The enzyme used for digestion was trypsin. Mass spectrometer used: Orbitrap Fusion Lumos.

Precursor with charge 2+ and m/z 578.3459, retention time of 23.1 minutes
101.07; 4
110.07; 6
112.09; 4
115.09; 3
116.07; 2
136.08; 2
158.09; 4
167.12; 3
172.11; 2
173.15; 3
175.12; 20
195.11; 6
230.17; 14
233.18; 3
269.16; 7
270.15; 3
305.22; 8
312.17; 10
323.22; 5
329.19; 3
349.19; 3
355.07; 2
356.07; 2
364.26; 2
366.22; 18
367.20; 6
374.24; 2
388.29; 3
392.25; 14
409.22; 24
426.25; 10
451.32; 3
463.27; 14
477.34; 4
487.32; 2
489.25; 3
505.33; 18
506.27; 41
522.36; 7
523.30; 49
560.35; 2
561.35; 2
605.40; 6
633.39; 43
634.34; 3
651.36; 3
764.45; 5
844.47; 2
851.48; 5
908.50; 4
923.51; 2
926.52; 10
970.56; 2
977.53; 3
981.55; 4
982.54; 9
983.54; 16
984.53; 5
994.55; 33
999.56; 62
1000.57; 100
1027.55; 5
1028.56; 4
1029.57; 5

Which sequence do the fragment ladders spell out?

With m/z 578.3459 and charge 2+, the precursor has a neutral mass of 1154.677 Da.

Stepping through the y ions from the C-terminus, beginning from water plus a proton (19.018):
y1 175.12: +156.10 = R
y3 329.19: +154.07 = a gap that may be G + P (this step gives no order)
y4 426.25: +97.06 = P
y5 523.30: +97.05 = P
y6 651.36: +128.06 = Q
y7 764.45: +113.09 = L/I
Remainder from the last y ion to MH+: 391.23 = S with the terminal +304.21

b fragments, read from the N-terminus, starting with one proton (1.007):
b1 392.25: +391.24 = S with the terminal +304.21
b2 505.33: +113.08 = L/I
b3 633.39: +128.06 = Q

Putting the steps together: [+304.2071]-SLQPP(154.07 Da)R. This is not a full sequence. I and L are not distinguished.

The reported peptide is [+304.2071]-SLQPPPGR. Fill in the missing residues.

154.07 = PG (calculated 154.074)
Peptide mass: 1154.673 Da (calculated).

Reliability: confident, 99%
Peak assignments: y1 175.12, y3 329.19, y4 426.25, y5 523.30, y6 651.36, y7 764.45, b1 392.25, b2 505.33, b3 633.39, y1-17 158.09, y3-17 312.17, y4-17 409.22, y5-17 506.27, y6-17 634.34, b2-18 487.32, a1 364.26, a2 477.34, a3 605.40, internal PPPG 349.19, imm Q 101.07, imm R-17 112.09, whole tag 305.22